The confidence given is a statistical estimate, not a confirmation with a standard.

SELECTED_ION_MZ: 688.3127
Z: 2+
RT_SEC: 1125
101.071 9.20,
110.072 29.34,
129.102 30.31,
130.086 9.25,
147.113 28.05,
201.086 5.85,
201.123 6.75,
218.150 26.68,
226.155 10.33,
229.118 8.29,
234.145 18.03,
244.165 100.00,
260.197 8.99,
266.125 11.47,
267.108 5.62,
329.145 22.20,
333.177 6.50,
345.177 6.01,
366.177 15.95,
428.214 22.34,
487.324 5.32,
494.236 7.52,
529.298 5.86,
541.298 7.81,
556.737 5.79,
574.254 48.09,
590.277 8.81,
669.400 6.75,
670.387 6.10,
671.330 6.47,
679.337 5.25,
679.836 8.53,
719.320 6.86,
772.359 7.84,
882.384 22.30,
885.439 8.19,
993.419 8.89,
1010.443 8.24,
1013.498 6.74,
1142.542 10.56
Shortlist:
#1 VEHQYEAGEDAK - 99%
Formula: C58H86N16O23
Precursor error: +4.1 ppm
Share of listed intensity explained: 52%
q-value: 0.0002
Explained peaks:
147.113,y(1)
218.150,y(2)
333.177,y(3)
590.277,y(6)
719.320,y(7)
882.384,y(8)
1010.443,y(9)
574.254,y(10)^2
229.118,b(2)
366.177,b(3)
494.236,b(4)
129.102,y(1)-H2O
130.086,y(1)-NH3
993.419,y(9)-NH3
201.123,a(2)
201.086,internal EA
266.125,internal HQ
267.108,internal EH
101.071,immonium Q
110.072,immonium H

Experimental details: Sample source (organism): Porites lobata. Sample conditions: material: coral fragment; extract: host S9 post-mitochondrial protein fraction, tryptic digest. Digestion enzyme: trypsin. Instrument and fragmentation method: Q Exactive, HCD.